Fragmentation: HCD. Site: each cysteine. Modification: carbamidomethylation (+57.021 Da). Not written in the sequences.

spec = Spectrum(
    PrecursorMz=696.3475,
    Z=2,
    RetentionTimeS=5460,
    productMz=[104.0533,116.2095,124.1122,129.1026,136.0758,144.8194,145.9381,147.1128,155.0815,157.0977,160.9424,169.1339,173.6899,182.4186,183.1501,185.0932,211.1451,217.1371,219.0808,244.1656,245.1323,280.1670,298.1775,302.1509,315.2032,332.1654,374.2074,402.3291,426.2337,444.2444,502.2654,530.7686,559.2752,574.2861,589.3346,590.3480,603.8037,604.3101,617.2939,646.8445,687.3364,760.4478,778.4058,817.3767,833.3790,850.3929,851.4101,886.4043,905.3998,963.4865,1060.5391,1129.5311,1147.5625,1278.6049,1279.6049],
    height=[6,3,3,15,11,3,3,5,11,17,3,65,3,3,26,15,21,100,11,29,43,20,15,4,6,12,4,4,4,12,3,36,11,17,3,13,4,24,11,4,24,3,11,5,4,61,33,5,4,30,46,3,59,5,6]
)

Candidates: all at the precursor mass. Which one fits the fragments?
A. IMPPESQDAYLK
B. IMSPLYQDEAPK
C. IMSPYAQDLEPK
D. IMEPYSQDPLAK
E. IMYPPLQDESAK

IMSPLYQDEAPK, option B. Matches (b and y ions) = 5 for A, 15 for B, 10 for C, 5 for D and 5 for E.

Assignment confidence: firm
Peak labels: a2 217.1371, y7 850.3929, y10 1147.5625, y9 1060.5391, b2 245.1323, y9^2 530.7686, y8 963.4865, y2 244.1656, internal PL-CO 183.1501, y6 687.3364, internal PL 211.1451, internal SP-CO 157.0977, y10^2 574.2861, y3-NH3 298.1775, y1-H2O 129.1026, internal SP 185.0932, y4 444.2444, b3 332.1654, imm. Y 136.0758, internal PLYQD 617.2939, y5 559.2752, internal MS 219.0808, y11 iso1 1279.6049, imm. M 104.0533, y3 315.2032, y11 1278.6049, y1 147.1128, internal PLY 374.2074, y7-NH3 833.3790, y4-H2O 426.2337, internal PLYQ 502.2654